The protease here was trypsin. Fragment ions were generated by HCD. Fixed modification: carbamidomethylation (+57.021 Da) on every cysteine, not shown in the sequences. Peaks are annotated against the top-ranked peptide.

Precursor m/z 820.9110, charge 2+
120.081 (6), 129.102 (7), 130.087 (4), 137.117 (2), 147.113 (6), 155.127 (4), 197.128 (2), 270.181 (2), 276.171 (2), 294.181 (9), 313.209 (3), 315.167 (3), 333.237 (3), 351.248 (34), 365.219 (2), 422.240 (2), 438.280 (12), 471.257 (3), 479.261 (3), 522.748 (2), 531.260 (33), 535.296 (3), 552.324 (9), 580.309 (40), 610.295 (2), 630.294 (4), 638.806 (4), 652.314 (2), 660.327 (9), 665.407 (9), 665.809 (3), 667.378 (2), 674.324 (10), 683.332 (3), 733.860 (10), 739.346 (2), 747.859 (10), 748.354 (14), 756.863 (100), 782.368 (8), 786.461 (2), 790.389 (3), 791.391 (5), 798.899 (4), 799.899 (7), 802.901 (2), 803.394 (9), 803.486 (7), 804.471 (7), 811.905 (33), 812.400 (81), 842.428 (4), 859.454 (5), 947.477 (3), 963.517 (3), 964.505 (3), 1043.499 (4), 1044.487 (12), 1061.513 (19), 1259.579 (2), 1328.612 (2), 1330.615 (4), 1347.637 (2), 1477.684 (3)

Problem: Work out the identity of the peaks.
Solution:
  147.113 y1 +K
  294.181 y2 +F
  365.219 y3 +A
  422.240 y4 +G
  479.261 y5 +G
  580.309 y6 +T
  782.368 y8 +SD
  1328.612 y13
  313.209 b2 +RR
  859.454 b7
  1061.513 b9 +SD
  531.260 b9 2+
  610.295 b11 2+ +TG
  638.806 b12 2+ +G
  1347.637 b13 +A
  674.324 b13 2+
  747.859 b14 2+ +F
  129.102 y1-H2O
  130.087 y1-NH3
  276.171 y2-H2O
  733.860 y14-H2O 2+
  842.428 b7-NH3
  1043.499 b9-H2O
  1044.487 b9-NH3
  522.748 b9-NH3 2+
  1259.579 b12-NH3
  630.294 b12-NH3 2+
  1330.615 b13-NH3
  665.809 b13-NH3 2+
  1477.684 b14-NH3
  739.346 b14-NH3 2+
  811.905 precursor-H2O 2+
  812.400 precursor-NH3 2+
  120.081 imm. F

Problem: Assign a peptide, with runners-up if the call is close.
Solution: RRNVGFESDTGGAFK
Conf.: 0.99

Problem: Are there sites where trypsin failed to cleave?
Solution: Cleavage did not occur after R1 and R2; the total is 2.

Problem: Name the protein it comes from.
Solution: Nuclear pore complex protein Nup50 (NUP50, Q9UKX7), residues 45 to 59.

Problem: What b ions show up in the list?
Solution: b2, b7, b9, b11, b12, b13 and b14.